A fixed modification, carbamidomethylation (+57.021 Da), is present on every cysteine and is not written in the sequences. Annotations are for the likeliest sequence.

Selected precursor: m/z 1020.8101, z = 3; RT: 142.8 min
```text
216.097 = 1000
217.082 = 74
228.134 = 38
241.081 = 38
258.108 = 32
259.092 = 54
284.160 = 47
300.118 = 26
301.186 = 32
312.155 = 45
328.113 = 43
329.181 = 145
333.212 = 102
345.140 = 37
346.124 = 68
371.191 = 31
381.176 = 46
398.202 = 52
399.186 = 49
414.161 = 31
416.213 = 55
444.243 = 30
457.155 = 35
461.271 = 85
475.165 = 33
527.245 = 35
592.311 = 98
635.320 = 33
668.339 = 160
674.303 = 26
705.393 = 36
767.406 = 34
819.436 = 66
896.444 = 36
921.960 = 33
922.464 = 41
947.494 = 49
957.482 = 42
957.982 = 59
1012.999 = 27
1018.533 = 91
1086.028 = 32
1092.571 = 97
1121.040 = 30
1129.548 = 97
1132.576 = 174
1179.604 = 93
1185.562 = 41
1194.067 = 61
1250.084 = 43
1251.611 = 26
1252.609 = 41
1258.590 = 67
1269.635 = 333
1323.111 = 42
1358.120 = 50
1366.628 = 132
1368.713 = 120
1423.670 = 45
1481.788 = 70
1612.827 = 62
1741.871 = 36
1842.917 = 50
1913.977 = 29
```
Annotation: b2 216.097; int. SE 217.082; int. NI 228.134; int. EE-H2O 241.081; int. EQ 258.108; int. EE 259.092; a3 301.186; b3-NH3 312.155; int. SEE-H2O 328.113; b3 329.181; y3 333.212; int. SEQ 345.140; int. SEE 346.124; b4-H2O 398.202; b4-NH3 399.186; b4 416.213; y4-NH3 444.243; y4 461.271; int. SEEE 475.165; b5-H2O 527.245; y5 592.311; y11^2 635.320; b6 674.303; y6 705.393; y7 819.436; y16^2 921.960; y16^2+i 922.464; y8 947.494; y17^2 957.482; y17^2+i 957.982; y18-NH3^2 1012.999; y9 1018.533; y19^2 1086.028; y20-NH3^2 1121.040; y20^2 1129.548; y10 1132.576; y21-NH3^2 1185.562; y21^2 1194.067; y22-NH3^2 1250.084; y11-NH3 1252.609; y22^2 1258.590; y11 1269.635; y23^2 1323.111; y24-NH3^2 1358.120; y24^2 1366.628; y12 1368.713; y13 1481.788; y14 1612.827; y15 1741.871; y16 1842.917
Match: TNISEEESEQATEMLVHNAQNLMQSVK - 0.99
PTMs: none
Elemental formula: C125H206N36O49S2
Matched intensity: 85%
Backbone bonds with an ion: 22 of 26
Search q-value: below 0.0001
Observed mass: 3059.408 Da
Residues whose order the peaks leave open: T1-N2, E9-Q10, S25-K27

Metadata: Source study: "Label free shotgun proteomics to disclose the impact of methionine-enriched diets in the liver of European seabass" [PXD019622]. organism=Dicentrarchus labrax. Proteins were subjected to digestion with trypsin. Data were collected on Q Exactive.